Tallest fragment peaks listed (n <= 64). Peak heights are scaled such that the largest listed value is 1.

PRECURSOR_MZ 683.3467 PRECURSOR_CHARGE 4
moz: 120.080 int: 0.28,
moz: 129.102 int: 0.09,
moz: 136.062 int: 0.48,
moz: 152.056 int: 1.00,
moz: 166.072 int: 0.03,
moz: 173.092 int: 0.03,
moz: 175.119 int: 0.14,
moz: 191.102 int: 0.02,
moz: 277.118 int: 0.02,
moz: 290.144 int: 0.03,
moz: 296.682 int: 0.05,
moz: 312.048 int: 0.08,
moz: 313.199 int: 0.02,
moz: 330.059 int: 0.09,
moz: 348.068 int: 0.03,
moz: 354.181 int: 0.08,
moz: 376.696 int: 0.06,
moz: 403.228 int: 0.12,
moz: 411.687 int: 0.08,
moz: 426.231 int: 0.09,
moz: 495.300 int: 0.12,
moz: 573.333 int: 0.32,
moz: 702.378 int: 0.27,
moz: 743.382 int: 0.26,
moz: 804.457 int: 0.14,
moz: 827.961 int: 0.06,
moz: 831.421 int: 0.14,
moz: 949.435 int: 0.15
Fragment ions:
- y1+, 175.119
- y2+, 290.144
- y3+, 403.228
- y5+, 573.333
- y6+, 702.378
- y7+, 831.421
- y13++, 743.382
- b3+, 313.199
- b8+, 949.435
- b5-H3PO4+, 495.300
- b6-H3PO4++, 296.682
- b7-H3PO4++, 376.696
- b8-H3PO4++, 426.231
- b16-H3PO4++, 827.961
- a2+, 129.102
- int(EF), 277.118
- imm. F, 120.080
Candidate sequences: {"VGRLS[Phospho]PC[Carbamidomethyl]VPAKPPLAEFEEGLLDR": 0.99}
Modifications: phosphorylation on S5 and carbamidomethylation on C7 | Theoretical neutral mass: 2729.3612 Da | Error: -1.3 ppm | Bonds covered: 9 of 23 | Precursor neutral mass: 2729.358 Da | Order not shown by the fragments: V1-R3, L4-V8, P9-K11, P12-F17, G20-L21

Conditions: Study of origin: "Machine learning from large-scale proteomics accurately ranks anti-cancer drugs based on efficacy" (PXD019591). The sample comes from Homo sapiens. Recorded for this sample: material: cancer cell line. The protease used was trypsin. Acquisition instrument: Q Exactive Plus.